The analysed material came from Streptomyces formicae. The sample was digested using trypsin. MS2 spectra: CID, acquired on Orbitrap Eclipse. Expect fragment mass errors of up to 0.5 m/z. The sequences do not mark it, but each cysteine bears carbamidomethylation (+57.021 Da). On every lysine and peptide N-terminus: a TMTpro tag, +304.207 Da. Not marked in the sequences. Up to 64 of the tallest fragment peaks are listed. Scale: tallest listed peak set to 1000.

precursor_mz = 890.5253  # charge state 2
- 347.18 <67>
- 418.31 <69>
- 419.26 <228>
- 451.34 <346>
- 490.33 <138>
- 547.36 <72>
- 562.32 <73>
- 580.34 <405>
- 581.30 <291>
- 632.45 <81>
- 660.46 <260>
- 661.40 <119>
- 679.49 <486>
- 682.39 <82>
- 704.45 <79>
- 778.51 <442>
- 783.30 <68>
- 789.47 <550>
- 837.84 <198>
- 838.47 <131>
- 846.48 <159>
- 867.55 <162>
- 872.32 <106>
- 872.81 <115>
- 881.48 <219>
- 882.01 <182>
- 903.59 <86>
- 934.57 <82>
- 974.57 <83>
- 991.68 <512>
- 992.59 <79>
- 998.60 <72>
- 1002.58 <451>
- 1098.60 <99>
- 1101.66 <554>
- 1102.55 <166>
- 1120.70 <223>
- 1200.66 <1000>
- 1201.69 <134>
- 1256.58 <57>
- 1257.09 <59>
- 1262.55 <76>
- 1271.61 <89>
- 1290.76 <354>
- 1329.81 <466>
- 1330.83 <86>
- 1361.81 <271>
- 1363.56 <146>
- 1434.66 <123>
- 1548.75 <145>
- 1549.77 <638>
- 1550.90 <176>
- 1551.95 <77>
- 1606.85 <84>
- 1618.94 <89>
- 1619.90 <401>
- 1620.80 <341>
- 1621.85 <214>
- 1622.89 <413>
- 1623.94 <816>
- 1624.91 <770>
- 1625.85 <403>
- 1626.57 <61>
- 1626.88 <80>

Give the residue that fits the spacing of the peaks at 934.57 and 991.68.
A difference of 57.11 is observed; it matches glycine (G), residue mass 57.02.

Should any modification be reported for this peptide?
None to report.

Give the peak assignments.
ion	m/z
b1	419.26
y1	451.34
b2	490.33
b3	547.36
y2-H2O	562.32
y2	580.34
a4	632.45
b4	660.46
y3	679.49
y4	778.51
b5	789.47
b6	846.48
prec-H2O++	881.48
b7	903.59
y6	934.57
y7-NH3 or a8	974.57
y7	991.68
y7 M+1	992.59
b8	1002.58
b9	1101.66
b9 M+1	1102.55
y8	1120.70
b10	1200.66
b10 M+1	1201.69
y10	1290.76
b11	1329.81
b11 M+1	1330.83
y11	1361.81

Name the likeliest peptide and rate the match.
NAGLEGGVVVEK
Match probability: 0.99